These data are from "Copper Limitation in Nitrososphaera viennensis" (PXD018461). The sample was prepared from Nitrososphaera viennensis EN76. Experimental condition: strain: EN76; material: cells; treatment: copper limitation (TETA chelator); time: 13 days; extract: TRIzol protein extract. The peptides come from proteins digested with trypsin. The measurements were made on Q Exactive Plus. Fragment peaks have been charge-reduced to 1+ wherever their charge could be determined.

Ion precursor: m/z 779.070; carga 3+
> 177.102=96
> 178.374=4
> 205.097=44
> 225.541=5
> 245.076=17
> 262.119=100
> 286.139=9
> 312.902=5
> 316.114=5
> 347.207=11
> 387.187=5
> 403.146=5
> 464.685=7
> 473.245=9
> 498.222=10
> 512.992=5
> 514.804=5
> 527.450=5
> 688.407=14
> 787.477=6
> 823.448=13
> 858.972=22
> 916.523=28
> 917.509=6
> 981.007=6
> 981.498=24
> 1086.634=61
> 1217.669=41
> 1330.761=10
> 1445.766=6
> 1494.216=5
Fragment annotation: 688.407 = y6 | 787.477 = y7 +V | 916.523 = y8 +E | 1086.634 = y10 +GI | 1217.669 = y11 +M | 1330.761 = y12 +I | 1445.766 = y13 +D | 823.448 = y15++ +SL | 858.972 = y16++ +A | 981.007 = y18++ +DE | 205.097 = b2 +GF | 262.119 = b3 +G | 177.102 = a2 | 245.076 = internal-DE | 286.139 = internal-GLD | 316.114 = internal-DEA | 387.187 = internal-ASLD | 403.146 = internal-DEAS | 473.245 = internal-LDIM
ID: GFGLDEASLDIMGIEVSRLNAK
Estimated confidence: 99%
Modifications: none
Theoretical neutral mass: 2334.1889 Da
Matched intensity: 85%
Bonds covered: 12 of 21
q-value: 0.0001
Protein's organism: Nitrososphaera viennensis
Order not shown by the fragments: G1-F2, D5-E6, S8-L9, G13-I14, S17-K22